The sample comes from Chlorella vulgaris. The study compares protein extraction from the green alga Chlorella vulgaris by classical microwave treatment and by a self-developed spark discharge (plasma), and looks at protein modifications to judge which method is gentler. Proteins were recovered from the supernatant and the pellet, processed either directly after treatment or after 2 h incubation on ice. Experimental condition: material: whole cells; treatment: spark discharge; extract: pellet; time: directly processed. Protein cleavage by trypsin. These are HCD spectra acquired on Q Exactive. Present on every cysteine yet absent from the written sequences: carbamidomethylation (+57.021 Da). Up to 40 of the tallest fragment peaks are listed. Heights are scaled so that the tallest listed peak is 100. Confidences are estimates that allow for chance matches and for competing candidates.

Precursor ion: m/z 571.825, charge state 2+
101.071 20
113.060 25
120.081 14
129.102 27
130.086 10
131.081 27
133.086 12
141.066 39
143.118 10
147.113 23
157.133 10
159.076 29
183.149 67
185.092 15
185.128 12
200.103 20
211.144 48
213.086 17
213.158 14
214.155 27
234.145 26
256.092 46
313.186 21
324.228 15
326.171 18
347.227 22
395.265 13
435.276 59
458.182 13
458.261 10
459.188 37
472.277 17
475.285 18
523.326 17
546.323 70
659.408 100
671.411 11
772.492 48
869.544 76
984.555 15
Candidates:
  ASDPLLAQLSK [firm]
Modifications: none
Calculated monoisotopic mass: 1141.6343 Da
Cleavages seen: 9 of 10
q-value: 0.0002
Protein's organism: Chlorella vulgaris
Neutral mass: 1141.635 Da
Stretches of unproven order: A1-S2
Fragment matches:
101.071 20 immonium Q
113.060 25 ?
120.081 14 ?
129.102 27 y1-H2O+
130.086 10 y1-NH3+
131.081 27 a2+
133.086 12 ?
141.066 39 b2-H2O+
143.118 10 ?
147.113 23 y1+
157.133 10 internal LA-CO
159.076 29 b2+
183.149 67 internal PL-CO
185.092 15 internal DP-CO
185.128 12 internal LA
200.103 20 internal AQ
211.144 48 internal PL
213.086 17 internal DP
213.158 14 ?
214.155 27 ?
234.145 26 y2+
256.092 46 b3-H2O+
313.186 21 internal LAQ
324.228 15 internal PLL
326.171 18 internal DPL
347.227 22 y3+
395.265 13 internal PLLA
435.276 59 y8++
458.182 13 ?
458.261 10 y4-NH3+
459.188 37 ?
472.277 17 ?
475.285 18 y4+
523.326 17 internal PLLAQ
546.323 70 y5+
659.408 100 y6+
671.411 11 ?
772.492 48 y7+
869.544 76 y8+
984.555 15 ?